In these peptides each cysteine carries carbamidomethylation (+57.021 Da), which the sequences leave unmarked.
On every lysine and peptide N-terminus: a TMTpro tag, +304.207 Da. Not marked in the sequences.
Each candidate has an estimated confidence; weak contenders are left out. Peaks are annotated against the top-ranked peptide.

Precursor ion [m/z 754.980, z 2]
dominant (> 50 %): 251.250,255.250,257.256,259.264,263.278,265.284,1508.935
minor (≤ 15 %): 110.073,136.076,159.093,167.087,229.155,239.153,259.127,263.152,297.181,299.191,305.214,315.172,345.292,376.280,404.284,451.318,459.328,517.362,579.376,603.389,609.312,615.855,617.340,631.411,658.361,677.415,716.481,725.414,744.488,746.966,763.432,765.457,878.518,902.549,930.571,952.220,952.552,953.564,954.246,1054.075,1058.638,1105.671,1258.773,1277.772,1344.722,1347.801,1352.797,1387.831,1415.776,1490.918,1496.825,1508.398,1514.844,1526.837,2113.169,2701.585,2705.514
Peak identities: y1+ +K at 451.318 | y2+ +Q at 579.376 | y3+ +W at 765.457 | y6+ +LNL at 1105.671 | b1+ +V at 404.284 | b2+ +L at 517.362 | b3+ +N at 631.411 | b4+ +L at 744.488 | b5+ +W at 930.571 | b6+ +Q at 1058.638 | precursor+ at 1508.935 | immonium W at 159.093 | cleaved tag at 305.214
Sequence: VLNLWQK (strong, 90%)
PTMs: only the fixed ones
Matched intensity: 15%
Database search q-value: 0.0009
Stretches of unproven order: none

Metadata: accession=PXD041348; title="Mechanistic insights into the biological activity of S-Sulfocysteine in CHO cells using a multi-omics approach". Sample species: Cricetulus griseus. The peptides result from digestion with trypsin. These spectra were measured on timsTOF Pro.